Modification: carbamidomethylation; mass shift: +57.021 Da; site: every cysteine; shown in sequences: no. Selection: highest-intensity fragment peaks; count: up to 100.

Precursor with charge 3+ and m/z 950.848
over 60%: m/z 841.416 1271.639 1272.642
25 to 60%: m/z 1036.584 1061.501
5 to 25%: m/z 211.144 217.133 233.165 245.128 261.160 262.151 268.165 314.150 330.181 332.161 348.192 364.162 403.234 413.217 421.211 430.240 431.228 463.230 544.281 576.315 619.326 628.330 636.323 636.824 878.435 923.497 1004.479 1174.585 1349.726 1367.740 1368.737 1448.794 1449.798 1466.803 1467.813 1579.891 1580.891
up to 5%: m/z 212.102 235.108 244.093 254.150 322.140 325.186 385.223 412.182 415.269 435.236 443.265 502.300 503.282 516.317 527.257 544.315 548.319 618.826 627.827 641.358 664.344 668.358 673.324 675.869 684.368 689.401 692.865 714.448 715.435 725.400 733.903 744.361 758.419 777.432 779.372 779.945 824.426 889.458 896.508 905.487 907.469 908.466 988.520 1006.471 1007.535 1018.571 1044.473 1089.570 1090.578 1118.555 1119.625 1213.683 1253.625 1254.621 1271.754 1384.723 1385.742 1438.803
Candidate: LFSIPEHVIPFSVIPLGYPAENPGTR (confident, 99%)
PTMs: none | Chemical formula: C135H204N32O36 | Theoretical neutral mass: 2849.5116 Da | Explained intensity: 85% | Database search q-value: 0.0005 | Protein match: Putative NADH dehydrogenase/NAD(P)H nitroreductase (MTH_120, O26223) | Position in protein: 153-178 | Measured neutral mass: 2849.522 Da | Order not shown by the fragments: L1-F2, I4-H7, P10-S12, P23-R26
Fragment assignments: y_12 isotope (1272.642); y_12 (1271.639); y_8 (841.416); y_10 (1061.501); b_9 (1036.584); internal-PFS-H2O (314.150); internal-PLG (268.165); internal-PEHVI (576.315); internal-IP (211.144); b_13 isotope (1467.813); b_14 isotope (1580.891); y_9 (1004.479); internal-PFSV (431.228); b_8 (923.497); y_5 (544.281); y_4-NH3 (413.217); y_12++ isotope (636.824); b_13 (1466.803); internal-PEHV (463.230); y_4 (430.240); b_14 (1579.891); b_12-H2O (1349.726); b_3-H2O (330.181); b_2 (261.160); a_2 (233.165); y_12++ (636.323); y_11 (1174.585); b_13-H2O isotope (1449.798); b_12 isotope (1368.737); internal-PF-CO (217.133); internal-PF (245.128); b_12 (1367.740); internal-PFS (332.161); y_8++ (421.211); internal-PEH (364.162); b_13-H2O (1448.794); b_3 (348.192); y_12-NH3 (1254.621); y_6 (673.324); b_8-H2O (905.487); b_9-H2O (1018.571); y_7 (744.361); y_13 (1384.723); internal-PFSVI (544.315); b_4-H2O (443.265); b_13++ (733.903); internal-PAEN (412.182); b_12++ (684.368); b_7 (824.426); y_12-H2O (1253.625); internal-FS (235.108); y_5-NH3 (527.257); y_13++ (692.865); internal-EN (244.093); a_13 (1438.803); internal-NP (212.102); y_10-NH3 (1044.473)

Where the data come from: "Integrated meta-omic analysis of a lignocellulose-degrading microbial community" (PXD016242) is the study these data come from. Recorded for this sample: organism: SEM1b microbial consortium (Ruminiclostridium thermocellum, Coprothermobacter proteolyticus, Methanothermobacter thermautotrophicus and others); material: cells from culture; medium: spruce cellulose medium; time: 13 h. enzyme=trypsin. Which instrument and fragmentation? Q Exactive and HCD.